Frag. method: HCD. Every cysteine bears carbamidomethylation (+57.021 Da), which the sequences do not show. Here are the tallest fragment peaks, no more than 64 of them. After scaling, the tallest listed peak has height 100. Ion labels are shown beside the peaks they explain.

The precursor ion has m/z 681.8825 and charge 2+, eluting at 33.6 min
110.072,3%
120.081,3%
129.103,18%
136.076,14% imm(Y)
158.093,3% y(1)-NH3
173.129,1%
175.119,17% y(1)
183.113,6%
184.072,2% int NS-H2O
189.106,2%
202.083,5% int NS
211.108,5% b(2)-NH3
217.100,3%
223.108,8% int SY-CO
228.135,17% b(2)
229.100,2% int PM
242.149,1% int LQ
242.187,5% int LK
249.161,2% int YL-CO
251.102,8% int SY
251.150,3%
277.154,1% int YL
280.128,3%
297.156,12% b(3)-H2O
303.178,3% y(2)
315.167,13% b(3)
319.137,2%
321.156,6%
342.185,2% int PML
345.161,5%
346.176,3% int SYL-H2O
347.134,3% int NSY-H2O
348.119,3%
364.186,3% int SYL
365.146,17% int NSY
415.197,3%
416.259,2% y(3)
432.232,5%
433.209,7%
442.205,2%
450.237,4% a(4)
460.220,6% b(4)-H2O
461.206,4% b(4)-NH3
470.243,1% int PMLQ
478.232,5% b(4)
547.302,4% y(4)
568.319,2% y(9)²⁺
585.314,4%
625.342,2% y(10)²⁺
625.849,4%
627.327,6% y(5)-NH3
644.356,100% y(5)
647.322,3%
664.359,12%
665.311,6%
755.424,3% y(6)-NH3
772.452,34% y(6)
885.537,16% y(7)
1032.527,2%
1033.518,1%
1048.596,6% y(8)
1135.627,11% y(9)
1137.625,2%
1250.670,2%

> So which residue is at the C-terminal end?
Arginine, R.

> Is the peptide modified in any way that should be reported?
No.

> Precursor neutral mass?
Using (m/z − 1.00728) × 2, the mass is 1361.750 Da.

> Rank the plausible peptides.
INSYLKPMLQR
ID confidence: high, 99%
Runners-up: nothing close